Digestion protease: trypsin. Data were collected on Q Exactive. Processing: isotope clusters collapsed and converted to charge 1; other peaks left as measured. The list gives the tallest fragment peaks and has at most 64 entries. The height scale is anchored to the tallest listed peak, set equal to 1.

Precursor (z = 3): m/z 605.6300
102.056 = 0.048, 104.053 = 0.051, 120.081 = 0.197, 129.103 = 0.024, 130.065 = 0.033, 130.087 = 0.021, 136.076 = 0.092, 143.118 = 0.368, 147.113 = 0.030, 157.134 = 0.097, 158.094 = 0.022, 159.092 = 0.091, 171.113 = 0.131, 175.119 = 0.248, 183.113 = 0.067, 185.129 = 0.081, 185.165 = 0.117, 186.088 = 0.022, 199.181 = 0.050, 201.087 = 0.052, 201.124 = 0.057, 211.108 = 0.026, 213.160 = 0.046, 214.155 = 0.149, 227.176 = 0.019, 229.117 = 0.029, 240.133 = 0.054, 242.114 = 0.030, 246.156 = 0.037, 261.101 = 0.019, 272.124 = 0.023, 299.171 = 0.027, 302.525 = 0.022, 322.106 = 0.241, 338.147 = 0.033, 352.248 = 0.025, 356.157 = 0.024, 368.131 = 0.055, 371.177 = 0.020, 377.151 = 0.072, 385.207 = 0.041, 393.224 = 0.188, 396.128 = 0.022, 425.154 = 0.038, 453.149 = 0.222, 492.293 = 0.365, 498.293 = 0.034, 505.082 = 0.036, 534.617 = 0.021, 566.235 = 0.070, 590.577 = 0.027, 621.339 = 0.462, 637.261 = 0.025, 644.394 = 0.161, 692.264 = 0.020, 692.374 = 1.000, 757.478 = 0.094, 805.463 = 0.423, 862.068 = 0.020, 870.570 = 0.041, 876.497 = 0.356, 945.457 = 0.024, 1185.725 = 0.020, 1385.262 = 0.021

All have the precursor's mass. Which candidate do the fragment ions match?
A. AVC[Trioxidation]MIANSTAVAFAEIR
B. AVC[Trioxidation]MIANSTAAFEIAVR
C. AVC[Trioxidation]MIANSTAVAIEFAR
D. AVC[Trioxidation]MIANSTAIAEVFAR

Answer: D (AVC[Trioxidation]MIANSTAIAEVFAR).

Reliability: 90%
Interpreted peaks: {"y6+": 692.374, "y5+": 621.339, "y7+": 805.463, "a2+": 143.118, "y4+": 492.293, "y8+": 876.497, "y1+": 175.119, "b3+": 322.106, "b4+": 453.149, "immonium F": 120.081, "y3+": 393.224, "b2+": 171.113, "internal-IA-CO": 157.134, "internal-IA": 185.129, "b5+": 566.235, "internal-EV-CO": 201.124, "internal-AE": 201.087, "immonium M": 104.053, "immonium E": 102.056, "internal-AIAE": 385.207, "a4+": 425.154, "y2+": 246.156, "internal-EV": 229.117, "internal-IAN": 299.171, "internal-EV-H2O": 211.108, "b6+": 637.261, "internal-AN": 186.088, "y1-NH3+": 158.094, "internal-C[Trioxidation]MI": 396.128}